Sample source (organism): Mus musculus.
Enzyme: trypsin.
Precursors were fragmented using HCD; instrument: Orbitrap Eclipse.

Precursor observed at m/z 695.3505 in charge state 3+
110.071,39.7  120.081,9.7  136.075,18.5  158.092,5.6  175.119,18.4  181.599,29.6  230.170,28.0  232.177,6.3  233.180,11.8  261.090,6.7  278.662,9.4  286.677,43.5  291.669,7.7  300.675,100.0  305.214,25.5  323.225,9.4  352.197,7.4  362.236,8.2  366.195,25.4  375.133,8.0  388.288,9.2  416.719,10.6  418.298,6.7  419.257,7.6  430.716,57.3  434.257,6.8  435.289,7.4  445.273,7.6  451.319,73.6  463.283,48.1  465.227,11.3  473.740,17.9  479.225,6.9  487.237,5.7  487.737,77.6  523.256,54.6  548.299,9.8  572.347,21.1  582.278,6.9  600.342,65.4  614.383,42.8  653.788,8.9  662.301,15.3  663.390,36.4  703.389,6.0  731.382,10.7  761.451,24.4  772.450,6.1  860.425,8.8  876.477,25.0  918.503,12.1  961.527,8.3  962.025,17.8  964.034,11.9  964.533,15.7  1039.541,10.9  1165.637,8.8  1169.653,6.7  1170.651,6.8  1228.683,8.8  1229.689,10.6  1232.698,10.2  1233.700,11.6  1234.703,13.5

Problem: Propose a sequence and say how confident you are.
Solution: (tmtpro)-GTHMENAYDFYK(tmtpro)
Posterior probability: 0.99

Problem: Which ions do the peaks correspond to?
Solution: 110.071 = imm H, 120.081 = imm F, 136.075 = imm Y, 261.090 = ME internal, 291.669 = b3-H2O 2+, 300.675 = b3 2+, 305.214 = cleaved tag, 362.236 = b1, 366.195 = b4 2+, 375.133 = MEN internal, 430.716 = b5 2+, 435.289 = a2, 445.273 = b2-H2O, 451.319 = y1, 463.283 = b2, 479.225 = b6-NH3 2+, 487.737 = b6 2+, 523.256 = b7 2+, 572.347 = a3, 600.342 = b3, 614.383 = y2, 653.788 = b9-NH3 2+, 662.301 = b9 2+, 703.389 = a4, 731.382 = b4, 761.451 = y3, 860.425 = b5, 876.477 = y4, 1039.541 = y5

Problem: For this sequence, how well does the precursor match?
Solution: -1.6 ppm, based on a calculated m/z of 695.3516.